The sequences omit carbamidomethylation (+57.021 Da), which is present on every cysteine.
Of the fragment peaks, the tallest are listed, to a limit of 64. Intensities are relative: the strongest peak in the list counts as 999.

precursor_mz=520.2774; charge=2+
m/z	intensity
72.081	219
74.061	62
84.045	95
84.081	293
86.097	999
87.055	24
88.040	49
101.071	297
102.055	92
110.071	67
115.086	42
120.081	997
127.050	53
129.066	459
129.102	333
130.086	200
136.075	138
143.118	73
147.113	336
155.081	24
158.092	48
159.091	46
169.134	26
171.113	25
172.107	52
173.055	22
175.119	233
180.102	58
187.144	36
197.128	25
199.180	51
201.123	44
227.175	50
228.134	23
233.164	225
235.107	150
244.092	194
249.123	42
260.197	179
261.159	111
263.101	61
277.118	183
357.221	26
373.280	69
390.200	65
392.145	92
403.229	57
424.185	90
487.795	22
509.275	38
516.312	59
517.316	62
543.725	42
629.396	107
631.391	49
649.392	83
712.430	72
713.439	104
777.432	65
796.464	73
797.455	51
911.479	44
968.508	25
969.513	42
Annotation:
m/z 147.11: y1+ +K
m/z 260.20: y2+ +I
m/z 373.28: y3+ +L
m/z 649.39: y5+ +EF
m/z 796.46: y6+ +F
m/z 911.48: y7+ +D
m/z 968.51: y8+ +G
m/z 129.07: b2+ +AG
m/z 244.09: b3+ +D
m/z 129.10: y1-H2O+
m/z 130.09: y1-NH3+
m/z 101.07: a2+
m/z 173.06: int. GD
m/z 199.18: int. LI-CO
m/z 227.18: int. LI
m/z 233.16: int. FL-CO
m/z 235.11: int. DF-CO
m/z 249.12: int. FE-CO
m/z 261.16: int. FL
m/z 263.10: int. DF
m/z 277.12: int. FE
m/z 390.20: int. EFL
m/z 392.15: int. DFE
m/z 424.19: int. FEF
m/z 84.05: E-H2O immonium
m/z 84.08: K-NH3 immonium
m/z 86.10: L/I immonium
m/z 88.04: D immonium
m/z 102.06: E immonium
m/z 120.08: F immonium
ID: AGDFEFLIK (0.99)
Modified residues: none
Elemental formula: C50H74N10O14
Monoisotopic mass: 1038.5386 Da
Error: +1.6 ppm
Matched intensity: 74%
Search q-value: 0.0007
Protein: FAD-binding FR-type domain-containing protein (PANT1444_LOCUS22166, A0A7S0I6K3)
Protein positions: 114-122
Residues the ladder does not order: E5-F6

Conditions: This one is from Phaeocystis antarctica. Protease: trypsin. Source instrument: Q Exactive.